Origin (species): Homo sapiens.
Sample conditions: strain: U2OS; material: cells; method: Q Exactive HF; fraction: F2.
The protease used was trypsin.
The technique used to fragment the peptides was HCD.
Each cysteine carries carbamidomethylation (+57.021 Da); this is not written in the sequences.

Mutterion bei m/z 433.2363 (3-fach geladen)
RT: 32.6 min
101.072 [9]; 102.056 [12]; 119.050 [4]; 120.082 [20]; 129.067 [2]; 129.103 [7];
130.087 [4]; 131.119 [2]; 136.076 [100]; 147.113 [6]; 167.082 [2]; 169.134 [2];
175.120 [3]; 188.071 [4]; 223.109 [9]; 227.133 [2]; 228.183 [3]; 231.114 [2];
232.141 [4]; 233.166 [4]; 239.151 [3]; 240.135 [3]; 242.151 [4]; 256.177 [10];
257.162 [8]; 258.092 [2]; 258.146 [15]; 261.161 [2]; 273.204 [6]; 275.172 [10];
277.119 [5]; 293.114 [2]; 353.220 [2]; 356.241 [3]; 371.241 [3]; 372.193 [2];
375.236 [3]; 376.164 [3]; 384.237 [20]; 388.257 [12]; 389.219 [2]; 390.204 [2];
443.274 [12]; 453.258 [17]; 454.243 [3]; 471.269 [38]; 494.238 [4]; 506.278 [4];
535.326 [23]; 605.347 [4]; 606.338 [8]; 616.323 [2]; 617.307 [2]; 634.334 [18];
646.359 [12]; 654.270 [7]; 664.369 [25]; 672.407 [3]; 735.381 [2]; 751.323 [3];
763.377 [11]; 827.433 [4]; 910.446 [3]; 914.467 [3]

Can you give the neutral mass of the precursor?
Multiplying (m/z − 1.00728) by 3 gives a neutral mass of 1296.687 Da.

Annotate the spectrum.
147.113: y1 +K
275.172: y2 +Q
388.257: y3 +L
535.326: y4 +F
664.369: y5 +E
827.433: y6 +Y
914.467: y7 +S
256.177: b2 +RV
384.237: b3 +Q
471.269: b4 +S
634.334: b5 +Y
763.377: b6 +E
910.446: b7 +F
129.103: y1-H2O
130.087: y1-NH3
257.162: y2-H2O
258.146: y2-NH3
646.359: y5-H2O
239.151: b2-NH3
453.258: b4-H2O
454.243: b4-NH3
227.133: b4-H2O^2+
616.323: b5-H2O
617.307: b5-NH3
228.183: a2
356.241: a3
443.274: a4
606.338: a5
735.381: a6
233.166: internal FL-CO
242.151: internal LQ
261.161: internal FL
277.119: internal EF
293.114: internal YE
372.193: internal EFL-H2O
389.219: internal FLQ
390.204: internal EFL
101.072: imm(Q)
102.056: imm(E)
120.082: imm(F)
136.076: imm(Y)

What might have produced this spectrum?
RVQSYEFLQK
Probability: 0.99

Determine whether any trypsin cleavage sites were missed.
The missed-cleavage count is 1, with no cut after R1.

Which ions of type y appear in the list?
y1, y2, y3, y4, y5, y6 and y7.

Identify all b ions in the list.
b2, b3, b4, b5, b6 and b7.

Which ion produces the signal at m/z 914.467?
m/z 914.467 is due to y7, that is, the last 7 residues (SYEFLQK), charge 1+.